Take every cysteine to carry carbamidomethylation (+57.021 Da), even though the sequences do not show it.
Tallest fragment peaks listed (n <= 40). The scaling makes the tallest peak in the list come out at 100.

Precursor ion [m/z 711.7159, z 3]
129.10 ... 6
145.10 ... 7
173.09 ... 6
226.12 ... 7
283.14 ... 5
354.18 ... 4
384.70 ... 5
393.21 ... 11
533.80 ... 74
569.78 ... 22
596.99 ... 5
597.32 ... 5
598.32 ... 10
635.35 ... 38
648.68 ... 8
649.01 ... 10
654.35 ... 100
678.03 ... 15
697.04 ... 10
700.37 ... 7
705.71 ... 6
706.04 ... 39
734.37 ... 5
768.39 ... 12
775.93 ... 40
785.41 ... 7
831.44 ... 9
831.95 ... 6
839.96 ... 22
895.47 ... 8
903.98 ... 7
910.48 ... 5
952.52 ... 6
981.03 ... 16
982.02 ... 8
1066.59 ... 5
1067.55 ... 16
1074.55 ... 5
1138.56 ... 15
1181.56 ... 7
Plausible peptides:
1) TAGPQQKNLEPALPGRWGGR (0.90)
Molecular formula: C93H149N31O27 | Monoisotopic mass: 2132.1239 Da | Error: +0.9 ppm | Intensity explained: 78% | Bonds covered: 9 of 19 | Precursor neutral mass: 2132.126 Da | Order taken from the database: K7-L9, P11-L13, P14-R20
Peak identities:
129.10 ... 6 <?>
145.10 ... 7 <a2>
173.09 ... 6 <b2>
226.12 ... 7 <int PQ>
283.14 ... 5 <int GPQ>
354.18 ... 4 <int PQQ>
384.70 ... 5 <y7-NH3++>
393.21 ... 11 <y7++>
533.80 ... 74 <y10++>
569.78 ... 22 <?>
596.99 ... 5 <?>
597.32 ... 5 <?>
598.32 ... 10 <y11++>
635.35 ... 38 <y17+++>
648.68 ... 8 <?>
649.01 ... 10 <?>
654.35 ... 100 <y18+++>
678.03 ... 15 <y19+++>
697.04 ... 10 <?>
700.37 ... 7 <?>
705.71 ... 6 <precursor-H2O+++>
706.04 ... 39 <precursor-NH3+++>
734.37 ... 5 <?>
768.39 ... 12 <y7-NH3>
775.93 ... 40 <y14++>
785.41 ... 7 <y7>
831.44 ... 9 <?>
831.95 ... 6 <?>
839.96 ... 22 <y15++>
895.47 ... 8 <y16-NH3++>
903.98 ... 7 <y16++>
910.48 ... 5 <?>
952.52 ... 6 <y17++>
981.03 ... 16 <y18++>
982.02 ... 8 <?>
1066.59 ... 5 <y10>
1067.55 ... 16 <b10>
1074.55 ... 5 <?>
1138.56 ... 15 <?>
1181.56 ... 7 <?>

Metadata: The sample under study is from Homo sapiens. The enzyme used for digestion was trypsin. Fragmented using HCD.